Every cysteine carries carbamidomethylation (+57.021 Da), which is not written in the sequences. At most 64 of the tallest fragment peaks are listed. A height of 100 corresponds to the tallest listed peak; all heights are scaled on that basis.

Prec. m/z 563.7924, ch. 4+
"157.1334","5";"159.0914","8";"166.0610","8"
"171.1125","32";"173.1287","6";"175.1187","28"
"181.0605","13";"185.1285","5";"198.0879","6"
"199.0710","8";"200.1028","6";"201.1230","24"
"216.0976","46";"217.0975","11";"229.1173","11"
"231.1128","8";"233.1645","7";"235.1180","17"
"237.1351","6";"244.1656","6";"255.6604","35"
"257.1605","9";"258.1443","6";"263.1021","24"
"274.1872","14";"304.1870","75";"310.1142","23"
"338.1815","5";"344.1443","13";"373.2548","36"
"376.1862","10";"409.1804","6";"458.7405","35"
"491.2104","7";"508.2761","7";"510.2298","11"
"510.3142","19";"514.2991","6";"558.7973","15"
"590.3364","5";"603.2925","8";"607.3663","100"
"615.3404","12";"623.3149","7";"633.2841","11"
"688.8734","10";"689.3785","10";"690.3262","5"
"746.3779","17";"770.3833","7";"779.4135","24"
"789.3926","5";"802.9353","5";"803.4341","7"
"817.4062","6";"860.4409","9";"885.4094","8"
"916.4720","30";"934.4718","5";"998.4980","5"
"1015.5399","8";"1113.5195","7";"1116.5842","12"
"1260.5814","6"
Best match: GLSQFDLDFLTVHGDPHVVR
Probability: 99%
Modifications: none | Theoretical neutral mass: 2251.1386 Da | Share of listed intensity explained: 79% | Cleavages seen: 15 of 19 | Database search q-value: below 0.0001 | From protein: Orotidine 5'-phosphate decarboxylase (pyrF, Q5LND3) | Taxon: Ruegeria pomeroyi | Precursor neutral mass: 2251.140 Da
Identified fragments: {"b2": 171.1125, "int LS-CO": 173.1287, "y1": 175.1187, "int SQ-H2O": 198.0879, "int LS": 201.1230, "int SQ": 216.0976, "int DL": 229.1173, "int PH": 235.1180, "int VH": 237.1351, "y4++": 255.6604, "y2-NH3": 257.1605, "b3": 258.1443, "int FD": 263.1021, "y2": 274.1872, "y5++": 304.1870, "int HGD": 310.1142, "int TVH": 338.1815, "int DLD": 344.1443, "y3": 373.2548, "int FDL": 376.1862, "int VHGD": 409.1804, "y8++": 458.7405, "int FDLD": 491.2104, "y9++": 508.2761, "y4": 510.3142, "y10++": 558.7973, "y5-NH3": 590.3364, "y5": 607.3663, "y11++": 615.3404, "y12++": 688.8734, "y12++ iso1": 689.3785, "y7": 779.4135, "y14++": 802.9353, "y14++ iso1": 803.4341, "y15++": 860.4409, "y8": 916.4720, "y9": 1015.5399, "y10": 1116.5842}

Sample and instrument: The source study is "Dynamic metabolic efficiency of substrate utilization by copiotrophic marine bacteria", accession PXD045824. Organisms in this study: Alteromonas macleodii and Ruegeria pomeroyi DSS-3. The sample: strain: DSS-3; material: cells; medium: acetate. Protease: trypsin. The spectra were recorded on Orbitrap Fusion.